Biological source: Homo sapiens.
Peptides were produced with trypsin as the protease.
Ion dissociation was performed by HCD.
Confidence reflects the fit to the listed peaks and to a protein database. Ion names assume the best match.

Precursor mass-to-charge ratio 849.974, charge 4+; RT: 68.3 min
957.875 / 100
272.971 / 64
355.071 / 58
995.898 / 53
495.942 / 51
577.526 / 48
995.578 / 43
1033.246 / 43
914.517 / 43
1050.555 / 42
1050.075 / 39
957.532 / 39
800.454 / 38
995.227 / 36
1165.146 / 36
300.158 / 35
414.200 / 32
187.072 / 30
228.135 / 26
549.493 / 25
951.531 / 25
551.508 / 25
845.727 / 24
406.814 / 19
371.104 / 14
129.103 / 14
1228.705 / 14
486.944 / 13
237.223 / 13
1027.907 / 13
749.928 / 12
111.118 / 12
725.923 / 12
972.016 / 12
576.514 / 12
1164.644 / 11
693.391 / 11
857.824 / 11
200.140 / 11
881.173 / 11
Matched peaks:
693.39	y12++
749.93	y13++ +I
800.45	y14++ +T
914.52	y16++ +EV
972.02	y17++ +D
1050.08	y19++ +GV
1164.64	y21++ +TK
1228.71	y22++ +K
957.53	y26+++
995.23	y27+++ +I
1033.25	y28+++ +N
187.07	b2 +DA
300.16	b3 +L
414.20	b4 +N
845.73	p-NH3++++
957.88	y26+++ isotope
First choice: DALNIETAIKTKGVDEVTIVNILTNRSNAQR - fairly high
PTMs: none | Chemical formula: C144H250N44O50 | Organism: Homo sapiens | Precursor neutral mass: 3395.867 Da